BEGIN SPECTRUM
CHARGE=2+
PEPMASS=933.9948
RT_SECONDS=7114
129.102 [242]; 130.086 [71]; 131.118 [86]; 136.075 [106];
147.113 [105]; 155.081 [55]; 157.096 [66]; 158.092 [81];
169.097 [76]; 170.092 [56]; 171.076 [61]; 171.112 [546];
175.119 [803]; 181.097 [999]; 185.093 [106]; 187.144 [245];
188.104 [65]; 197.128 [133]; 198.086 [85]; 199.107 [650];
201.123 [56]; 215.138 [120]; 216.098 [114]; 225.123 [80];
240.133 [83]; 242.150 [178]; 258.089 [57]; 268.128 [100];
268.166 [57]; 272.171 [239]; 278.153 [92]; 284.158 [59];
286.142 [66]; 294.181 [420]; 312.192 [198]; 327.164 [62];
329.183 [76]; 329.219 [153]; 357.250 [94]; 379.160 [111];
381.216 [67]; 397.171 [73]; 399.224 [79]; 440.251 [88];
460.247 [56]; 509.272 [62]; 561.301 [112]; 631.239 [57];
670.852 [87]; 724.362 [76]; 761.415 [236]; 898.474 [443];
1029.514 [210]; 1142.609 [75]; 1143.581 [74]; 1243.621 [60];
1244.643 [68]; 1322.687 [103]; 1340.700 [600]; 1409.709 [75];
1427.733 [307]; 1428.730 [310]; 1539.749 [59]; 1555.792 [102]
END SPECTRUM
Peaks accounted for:
| m/z | ion |
|---|---|
| 175.12 | y1 |
| 561.30 | y5 |
| 761.42 | y7 |
| 898.47 | y8 |
| 1029.51 | y9 |
| 1142.61 | y10 |
| 1340.70 | y12 |
| 670.85 | y12^2+ |
| 1427.73 | y13 |
| 1555.79 | y14 |
| 199.11 | b2 |
| 312.19 | b3 |
| 440.25 | b4 |
| 158.09 | y1-17 |
| 1322.69 | y12-18 |
| 1409.71 | y13-18 |
| 181.10 | b2-18 |
| 294.18 | b3-18 |
| 509.27 | b5-18 |
| 724.36 | b14-17^2+ |
| 171.11 | a2 |
| 157.10 | internal SP-28 |
| 185.09 | internal SP |
| 187.14 | internal TL-28 |
| 188.10 | internal QS-28 |
| 197.13 | internal TL-18 |
| 198.09 | internal QS-18 |
| 201.12 | internal SL |
| 215.14 | internal TL |
| 216.10 | internal QS |
| 242.15 | internal LQ |
| 268.13 | internal SPT-18 |
| 286.14 | internal SPT |
| 329.18 | internal LQS |
| 399.22 | internal SPTL |
| 1428.73 | y13 13C |
Sequences that fit:
#1 PTLQSPTLMHSLGTLDR - 99%
Chemical formula: C80H135N23O26S
Monoisotopic mass: 1865.9669 Da
Cleavages seen: 10 of 16
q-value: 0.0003
Cleavage: one end was not made by the enzyme
Residues whose order the peaks leave open: P1-T2, P6-T7, S11-L12, G13-D16

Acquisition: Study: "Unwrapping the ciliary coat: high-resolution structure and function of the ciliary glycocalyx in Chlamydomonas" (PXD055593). Species: Chlamydomonas reinhardtii. The study characterises the ciliary glycocalyx of Chlamydomonas reinhardtii, whose main component is the mucin-like glycoprotein FMG1B, using cryo-EM, cryo-ET and proteomics, and compares wild type with fmg1b and fmg1a-fmg1b mutants. The runs deposited here are in-source CID LC-MS/MS analyses of isolated cilia from the wild-type strain, used to identify N-glycosites of FMG1B. The sample: strain: M32; genotype: wild type; material: isolated cilia. Enzyme used for proteolysis: trypsin. Instrument and fragmentation method: Q Exactive HF, HCD.